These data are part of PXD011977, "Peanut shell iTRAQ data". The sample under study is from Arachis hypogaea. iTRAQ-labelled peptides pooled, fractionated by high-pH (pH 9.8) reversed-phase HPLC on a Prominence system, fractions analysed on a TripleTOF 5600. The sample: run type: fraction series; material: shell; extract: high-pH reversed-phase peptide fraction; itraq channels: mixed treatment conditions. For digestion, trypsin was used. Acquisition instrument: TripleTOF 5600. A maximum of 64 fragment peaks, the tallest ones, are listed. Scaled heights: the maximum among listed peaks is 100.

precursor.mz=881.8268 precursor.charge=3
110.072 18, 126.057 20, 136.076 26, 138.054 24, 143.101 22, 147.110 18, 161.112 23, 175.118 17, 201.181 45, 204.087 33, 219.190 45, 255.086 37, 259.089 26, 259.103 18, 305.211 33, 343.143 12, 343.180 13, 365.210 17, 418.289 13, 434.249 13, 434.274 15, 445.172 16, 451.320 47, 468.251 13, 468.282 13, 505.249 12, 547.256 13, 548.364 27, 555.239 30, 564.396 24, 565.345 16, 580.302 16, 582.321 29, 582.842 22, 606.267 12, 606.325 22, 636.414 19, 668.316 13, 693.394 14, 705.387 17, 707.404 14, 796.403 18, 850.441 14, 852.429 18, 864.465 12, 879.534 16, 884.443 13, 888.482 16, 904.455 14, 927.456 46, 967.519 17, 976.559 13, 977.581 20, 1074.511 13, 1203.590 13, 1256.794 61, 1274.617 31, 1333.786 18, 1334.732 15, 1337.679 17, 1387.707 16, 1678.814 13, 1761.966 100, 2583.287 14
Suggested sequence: (+304.21)-YVGGDMFEAIPPSNAILLK(+304.21)
Match probability: 99%
Modifications: an iTRAQ 8-plex tag on the N-terminus and an iTRAQ 8-plex tag on K19 | Calculated mass: 2642.4603 Da | Precursor error: -0.7 ppm | Explained intensity: 22% | Backbone bonds with an ion: 9 of 18 | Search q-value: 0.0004 | Observed mass: 2642.459 Da | Stretches of unproven order: V2-D5, P11-L17
What each peak is: imm(Y) (136.08); y1 (451.32); b1 (468.28); y2 (564.40); b5 (796.40); b6 (927.46); b7 (1074.51); b8 (1203.59); y9 (1256.79); b9 (1274.62); b10 (1387.71)